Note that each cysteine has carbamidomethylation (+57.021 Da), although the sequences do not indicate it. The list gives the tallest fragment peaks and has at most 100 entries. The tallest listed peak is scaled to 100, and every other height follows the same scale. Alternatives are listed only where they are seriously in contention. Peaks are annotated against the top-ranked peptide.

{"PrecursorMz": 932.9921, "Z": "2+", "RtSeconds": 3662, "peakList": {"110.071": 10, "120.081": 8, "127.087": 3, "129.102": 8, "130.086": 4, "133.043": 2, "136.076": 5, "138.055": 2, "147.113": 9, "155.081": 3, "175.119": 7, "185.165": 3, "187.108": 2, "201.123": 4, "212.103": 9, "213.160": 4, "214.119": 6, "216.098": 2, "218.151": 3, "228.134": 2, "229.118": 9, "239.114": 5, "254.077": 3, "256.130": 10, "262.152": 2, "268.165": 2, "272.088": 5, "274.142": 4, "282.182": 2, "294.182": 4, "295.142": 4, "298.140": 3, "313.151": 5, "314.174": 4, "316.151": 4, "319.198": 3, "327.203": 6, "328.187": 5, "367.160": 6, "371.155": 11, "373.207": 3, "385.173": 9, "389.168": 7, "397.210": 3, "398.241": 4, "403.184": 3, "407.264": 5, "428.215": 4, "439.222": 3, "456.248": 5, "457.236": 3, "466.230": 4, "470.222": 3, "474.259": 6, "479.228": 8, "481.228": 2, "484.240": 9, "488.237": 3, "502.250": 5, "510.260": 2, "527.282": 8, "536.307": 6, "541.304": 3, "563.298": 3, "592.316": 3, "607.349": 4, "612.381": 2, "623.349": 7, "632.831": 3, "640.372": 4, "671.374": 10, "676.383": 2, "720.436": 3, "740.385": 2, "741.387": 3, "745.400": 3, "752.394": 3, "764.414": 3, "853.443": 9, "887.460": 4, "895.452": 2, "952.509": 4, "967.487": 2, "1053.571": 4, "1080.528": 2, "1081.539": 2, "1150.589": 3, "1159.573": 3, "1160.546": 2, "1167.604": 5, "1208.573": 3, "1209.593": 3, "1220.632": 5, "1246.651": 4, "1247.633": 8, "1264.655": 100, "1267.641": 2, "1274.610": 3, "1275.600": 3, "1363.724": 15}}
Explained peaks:
120.081: imm(F)
175.119: y1
187.108: internal SV
201.123: a2
212.103: internal PN
216.098: internal NT
229.118: b2
256.130: internal SSV-H2O
262.152: y2
274.142: internal SSV
295.142: internal PNT-H2O
298.140: b3-H2O
313.151: internal PNT
316.151: b3
373.207: internal SSVV
385.173: b4-H2O
389.168: internal DSSV
403.184: b4
474.259: a5
484.240: b5-H2O
502.250: b5
527.282: y9²⁺
623.349: y5
632.831: y11²⁺
752.394: y6
853.443: y7
895.452: b9-H2O
952.509: y8
1167.604: y10
1246.651: y11-H2O
1247.633: y11-NH3
1264.655: y11
1363.724: y12
Top hit: LDSSVVPNTVTEFTISR, 0.90
Mods: none; Chemical formula: C81H133N21O29; Monoisotopic mass: 1863.9578 Da; Share of listed intensity explained: 52%; Cleavages seen: 13 of 16; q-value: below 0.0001; Stretches of unproven order: L1-D2, F13-I15

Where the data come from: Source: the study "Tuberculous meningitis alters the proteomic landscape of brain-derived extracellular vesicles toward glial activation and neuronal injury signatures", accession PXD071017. The sample was sourced from Oryctolagus cuniculus. Sample details: material: brain-derived extracellular vesicles. The peptides come from proteins digested with trypsin. What were the spectra measured on? Orbitrap Exploris 240.